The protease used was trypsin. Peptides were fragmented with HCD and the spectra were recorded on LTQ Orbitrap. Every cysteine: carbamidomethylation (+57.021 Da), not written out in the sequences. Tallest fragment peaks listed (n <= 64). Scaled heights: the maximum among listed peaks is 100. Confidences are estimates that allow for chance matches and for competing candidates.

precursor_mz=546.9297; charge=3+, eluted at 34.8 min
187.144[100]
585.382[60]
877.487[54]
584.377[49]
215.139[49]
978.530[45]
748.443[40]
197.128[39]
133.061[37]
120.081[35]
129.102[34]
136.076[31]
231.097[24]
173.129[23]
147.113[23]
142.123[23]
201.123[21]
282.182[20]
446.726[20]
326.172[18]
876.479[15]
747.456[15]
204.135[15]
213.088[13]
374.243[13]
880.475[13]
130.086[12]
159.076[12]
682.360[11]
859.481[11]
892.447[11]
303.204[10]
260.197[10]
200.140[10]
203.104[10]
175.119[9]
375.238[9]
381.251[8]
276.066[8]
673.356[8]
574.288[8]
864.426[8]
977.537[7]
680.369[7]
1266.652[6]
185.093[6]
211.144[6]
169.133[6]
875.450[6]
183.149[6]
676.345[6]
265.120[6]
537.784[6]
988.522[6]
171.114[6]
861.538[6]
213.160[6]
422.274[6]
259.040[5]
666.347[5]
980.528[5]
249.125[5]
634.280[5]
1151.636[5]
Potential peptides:
1) DCPDGTLTVEEFKK [0.90]
PTMs: only the fixed ones | Chemical formula: C70H111N17O26S | Matched intensity: 15% | Neutral mass: 1637.767 Da | Residues the ladder does not order: D1-C2, G5-L7, T8-V9, F12-K13
Peaks accounted for:
* 120.08 = imm. F
* 129.10 = y1-H2O
* 130.09 = y1-NH3
* 147.11 = y1
* 276.07 = b2
* 422.27 = y3
* 673.36 = y12-H2O 2+
* 680.37 = y5
* 682.36 = y12 2+
* 880.48 = y7
* 1151.64 = y10
* 1266.65 = y11